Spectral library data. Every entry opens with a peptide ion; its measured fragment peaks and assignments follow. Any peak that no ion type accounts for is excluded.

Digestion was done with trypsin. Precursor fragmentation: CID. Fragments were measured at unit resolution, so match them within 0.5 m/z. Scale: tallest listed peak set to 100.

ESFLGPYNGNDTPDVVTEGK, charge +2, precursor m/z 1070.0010
434.30 21 y4
516.45 10 b5-H2O or y5-NH3
533.36 47 y5
632.27 19 y6
803.61 27 y15++
832.15 87 y16++
844.61 53 y8
845.59 14 y8 isotope
888.70 100 y17++
945.75 27 y9
962.40 24 y18++
1231.58 25 y12
1232.58 15 y12 isotope
1277.77 19 b12-H2O
1295.46 9 b12
1345.51 8 y13
1589.73 9 b15-NH3
1662.67 32 y16
1663.80 9 y16 isotope
1688.99 9 b16-NH3
1705.77 9 b16
Match confidence: secure

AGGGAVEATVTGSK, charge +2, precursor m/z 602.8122
286.20 11 a5
314.24 18 b5
392.30 7 y4
413.28 27 b6
491.33 18 y5
538.86 11 y12++
542.37 18 b7
592.47 28 y6
593.59 47 prec-H2O++
663.47 44 y7
664.51 7 y7 isotope
792.53 100 y8
793.48 36 y8 isotope
891.53 62 y9
892.68 15 y9 isotope
Match confidence: secure

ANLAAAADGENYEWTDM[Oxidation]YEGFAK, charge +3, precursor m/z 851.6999
422.25 22 y4
424.31 13 b5-NH3
495.33 17 b6-NH3
512.35 14 b6
566.28 21 b7-NH3
632.54 48 y10++
698.33 26 b8
714.34 27 y6
928.58 32 y15++
976.47 59 y8
977.57 27 y8 isotope
986.08 38 y16++
998.52 21 b11
1021.75 80 y17++
1057.18 100 y18++
1066.51 22 b19++
1077.51 36 y9
1078.58 23 y9 isotope
1083.51 29 y19-H2O++
1092.77 68 y19++
1128.27 34 y20++
1168.69 56 b21++
1204.36 24 b22++
1263.63 39 y10
1264.70 13 y10 isotope
1290.68 43 b13
1291.72 18 b13 isotope
1476.58 12 b14
Match confidence: secure